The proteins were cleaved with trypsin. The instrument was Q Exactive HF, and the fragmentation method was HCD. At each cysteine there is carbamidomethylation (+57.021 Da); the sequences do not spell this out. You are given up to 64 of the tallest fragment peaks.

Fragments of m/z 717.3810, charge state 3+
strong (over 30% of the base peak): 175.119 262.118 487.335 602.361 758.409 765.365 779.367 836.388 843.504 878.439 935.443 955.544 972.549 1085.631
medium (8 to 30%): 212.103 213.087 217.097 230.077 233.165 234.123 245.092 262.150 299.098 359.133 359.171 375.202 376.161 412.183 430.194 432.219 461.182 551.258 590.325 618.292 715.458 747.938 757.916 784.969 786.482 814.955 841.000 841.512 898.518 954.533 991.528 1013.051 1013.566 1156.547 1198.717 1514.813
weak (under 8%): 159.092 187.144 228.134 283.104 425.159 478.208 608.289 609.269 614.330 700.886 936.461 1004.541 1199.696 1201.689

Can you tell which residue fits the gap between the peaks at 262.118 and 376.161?
Subtraction gives 114.043, which matches the residue mass of asparagine (N) (114.043).

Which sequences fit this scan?
FNNFINDSLLQ(deam)GAIDALKR
Posterior probability: 99%

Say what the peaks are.
843.504 = y8, 972.549 = y9, 1085.631 = y10, 262.118 = b2, 175.119 = y1, 602.361 = y5, 487.335 = y4, 757.916 = y14²⁺, 786.482 = y7, 376.161 = b3, 234.123 = a2, 954.533 = y9-H2O, 245.092 = b2-NH3, 430.194 = int(INDS), 1514.813 = y14, 1198.717 = y11, 230.077 = int(ND), 359.133 = b3-NH3, 375.202 = int(NFI), 228.134 = int(IN), 700.886 = y13²⁺